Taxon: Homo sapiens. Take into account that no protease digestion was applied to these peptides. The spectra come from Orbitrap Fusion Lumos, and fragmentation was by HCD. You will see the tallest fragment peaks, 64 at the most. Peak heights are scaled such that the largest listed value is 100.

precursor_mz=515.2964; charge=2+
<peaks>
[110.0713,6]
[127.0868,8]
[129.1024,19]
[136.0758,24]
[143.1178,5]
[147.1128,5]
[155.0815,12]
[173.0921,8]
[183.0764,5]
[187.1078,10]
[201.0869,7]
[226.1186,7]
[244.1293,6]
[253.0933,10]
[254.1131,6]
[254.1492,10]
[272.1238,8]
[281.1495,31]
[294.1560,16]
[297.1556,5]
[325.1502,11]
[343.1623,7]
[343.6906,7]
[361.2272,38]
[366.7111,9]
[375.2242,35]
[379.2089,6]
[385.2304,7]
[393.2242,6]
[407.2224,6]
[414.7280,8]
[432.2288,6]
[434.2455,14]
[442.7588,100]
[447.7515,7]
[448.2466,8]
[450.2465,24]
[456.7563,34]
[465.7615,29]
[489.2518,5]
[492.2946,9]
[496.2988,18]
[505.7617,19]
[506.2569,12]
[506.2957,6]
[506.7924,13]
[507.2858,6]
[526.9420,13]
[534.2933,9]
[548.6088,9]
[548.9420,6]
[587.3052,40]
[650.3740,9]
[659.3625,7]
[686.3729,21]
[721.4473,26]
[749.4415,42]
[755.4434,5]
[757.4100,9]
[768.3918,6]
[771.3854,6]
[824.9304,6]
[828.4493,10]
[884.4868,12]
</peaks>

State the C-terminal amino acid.
Valine, written V.

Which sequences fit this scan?
* RPNKPGVYV	98%

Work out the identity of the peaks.
immonium Y 136.0758; internal-PGV 254.1492; y2 281.1495; b7-NH3++ 366.7111; b7++ 375.2242; b8-H2O++ 447.7515; b8-NH3++ 448.2466; b8++ 456.7563; b4 496.2988; precursor-H2O++ 506.2957; y5 534.2933; b6 650.3740; a7 721.4473; b7 749.4415

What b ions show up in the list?
b4, b6, b7 and b8.

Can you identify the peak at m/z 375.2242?
m/z 375.2242 represents b7++, namely the first 7 residues (RPNKPGV), charge 2+.

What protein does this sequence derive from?
Plasminogen (PLG, P00747), residues 786 to 794.